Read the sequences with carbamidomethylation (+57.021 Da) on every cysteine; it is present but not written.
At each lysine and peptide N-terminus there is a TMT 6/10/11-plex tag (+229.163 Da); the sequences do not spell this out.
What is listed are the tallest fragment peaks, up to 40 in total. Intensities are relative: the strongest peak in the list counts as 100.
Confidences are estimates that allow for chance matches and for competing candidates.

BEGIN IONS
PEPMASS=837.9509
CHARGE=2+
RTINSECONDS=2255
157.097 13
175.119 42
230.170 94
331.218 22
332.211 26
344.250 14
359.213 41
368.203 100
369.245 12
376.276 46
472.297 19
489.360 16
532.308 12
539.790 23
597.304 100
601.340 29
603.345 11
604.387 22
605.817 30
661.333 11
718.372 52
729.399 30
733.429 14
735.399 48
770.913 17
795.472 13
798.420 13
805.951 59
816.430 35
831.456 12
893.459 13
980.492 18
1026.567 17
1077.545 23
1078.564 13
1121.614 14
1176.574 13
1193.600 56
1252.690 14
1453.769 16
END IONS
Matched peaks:
* 175.12 = y1 +R
* 359.21 = b1 +E
* 472.30 = b2 +I
* 601.34 = b3 +E
* 729.40 = b4 +Q
* 816.43 = b5 +S
* 1026.57 = b7 +PL
* 795.47 = y7-CH4SO
* 1252.69 = y11-CH4SO
* 798.42 = b5-H2O
* 331.22 = a1
* 805.95 = parent-CH4SO^2+
* 230.17 = cleaved tag
Possible identities:
  EIEQSPLVM(ox)LDR	near certain
Modifications: oxidation on M9
Molecular formula: C69[13C]4H124N17[15N]O24S
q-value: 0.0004
Protein: Diacylglycerol kinase gamma (Dgkg, P49620)
Protein positions: 543-554
Organism: Rattus norvegicus
Precursor neutral mass: 1673.887 Da
Residues the ladder does not order: P6-L7, V8-D11

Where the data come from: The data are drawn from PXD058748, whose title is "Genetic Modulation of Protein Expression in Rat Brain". Taxonomy: Rattus norvegicus. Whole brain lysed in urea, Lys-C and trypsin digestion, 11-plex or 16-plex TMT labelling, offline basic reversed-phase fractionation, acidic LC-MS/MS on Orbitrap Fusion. Sample details: material: whole brain. Peptides were produced with trypsin as the protease. Setup: Orbitrap Fusion, HCD.